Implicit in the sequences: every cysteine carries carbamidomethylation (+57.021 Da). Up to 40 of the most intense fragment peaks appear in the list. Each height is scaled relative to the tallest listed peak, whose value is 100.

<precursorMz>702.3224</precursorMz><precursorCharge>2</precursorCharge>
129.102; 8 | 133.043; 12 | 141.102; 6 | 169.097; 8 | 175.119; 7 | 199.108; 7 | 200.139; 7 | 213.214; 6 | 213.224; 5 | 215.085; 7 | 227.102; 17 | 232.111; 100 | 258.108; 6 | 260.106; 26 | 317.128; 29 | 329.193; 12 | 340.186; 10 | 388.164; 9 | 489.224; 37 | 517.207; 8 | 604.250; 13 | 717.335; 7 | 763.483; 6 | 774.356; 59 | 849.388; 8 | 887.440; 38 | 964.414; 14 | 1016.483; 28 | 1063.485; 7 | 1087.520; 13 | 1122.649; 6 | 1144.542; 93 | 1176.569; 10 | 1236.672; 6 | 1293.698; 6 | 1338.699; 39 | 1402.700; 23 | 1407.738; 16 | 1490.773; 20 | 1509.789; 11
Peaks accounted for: 175.119 y1; 329.193 y3; 489.224 y4; 604.250 y5; 717.335 y6; 774.356 y7; 887.440 y8; 1016.483 y9; 1087.520 y10; 1144.542 y11; 260.106 b2; 317.128 b3; 388.164 b4; 517.207 b5; 133.043 a1; 232.111 a2; 258.108 int. GAE
Interpretation: CVGAELGLDCPGR
ID confidence: 99%
Mods: only the fixed ones
Theoretical neutral mass: 1402.6333 Da
Precursor error: -2.2 ppm
Share of listed intensity explained: 66%
Backbone bonds with an ion: 10 of 12
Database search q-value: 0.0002
From protein: Uridine phosphorylase 1 (UPP1, Q16831)
Location: 71-83
Species: Homo sapiens
Neutral mass: 1402.630 Da
Residues whose order the peaks leave open: C1-V2, P11-G12

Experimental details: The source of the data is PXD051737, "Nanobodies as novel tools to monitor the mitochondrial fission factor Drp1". Organism(s): Homo sapiens. Sample details: strain: U2OS; material: cell lysate pull-down (bound fraction); extract: nanotrap immunoprecipitation. For digestion, trypsin was used. MS used: Q Exactive HF. Charge deconvolution was applied to those fragments whose charge was readable.